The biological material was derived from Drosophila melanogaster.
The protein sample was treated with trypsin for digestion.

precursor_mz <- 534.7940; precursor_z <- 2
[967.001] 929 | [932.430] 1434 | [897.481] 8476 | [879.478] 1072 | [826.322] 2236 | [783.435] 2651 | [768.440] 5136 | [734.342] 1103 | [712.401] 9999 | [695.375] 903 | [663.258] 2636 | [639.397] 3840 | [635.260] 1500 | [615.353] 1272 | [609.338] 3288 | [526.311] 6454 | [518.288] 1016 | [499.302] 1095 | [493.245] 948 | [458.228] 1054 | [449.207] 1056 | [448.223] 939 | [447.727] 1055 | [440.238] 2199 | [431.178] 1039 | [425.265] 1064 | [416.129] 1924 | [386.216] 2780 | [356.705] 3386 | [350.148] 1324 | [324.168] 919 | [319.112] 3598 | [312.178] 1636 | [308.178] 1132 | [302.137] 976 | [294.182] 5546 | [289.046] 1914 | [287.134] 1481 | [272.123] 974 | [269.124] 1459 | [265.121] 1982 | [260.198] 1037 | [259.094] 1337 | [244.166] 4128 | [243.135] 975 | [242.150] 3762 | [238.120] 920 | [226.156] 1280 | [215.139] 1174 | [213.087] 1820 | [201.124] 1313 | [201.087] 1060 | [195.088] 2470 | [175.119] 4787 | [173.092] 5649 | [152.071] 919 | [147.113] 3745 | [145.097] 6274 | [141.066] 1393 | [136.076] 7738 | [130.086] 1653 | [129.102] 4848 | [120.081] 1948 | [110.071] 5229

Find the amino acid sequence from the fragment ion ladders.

The precursor's neutral mass is 1067.573 Da, given m/z 534.7940 and charge 2+.

From the C-terminus, the y series, with water plus one proton (19.018) as its origin:
y1 175.119: +156.101 = R
y2 312.178: +137.059 = H
y3 425.265: +113.087 = L/I
y4 526.311: +101.046 = T
y5 639.397: +113.086 = L/I
y6 768.440: +129.043 = E
Subtract the last y ion from the whole peptide (MH+): 300.14 = a gap that fits H + Y, or N + W (order open)

Together the steps give <300.14>ELTLHR, with each open stretch written as its mass. L = Leu or Ile.

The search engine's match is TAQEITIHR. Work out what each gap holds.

300.14 = TAQ (calculated 300.143)
Calculated mass 1067.572 Da; observed 1067.573 Da.

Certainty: 99%
Fragment annotation: y4 526.31; a2 145.10; b2 173.09; imm H 110.07; y6 768.44; y1 175.12; y5 639.40; y7-NH3 2+ 440.24; y2 312.18; y7-NH3 879.48; y3 425.27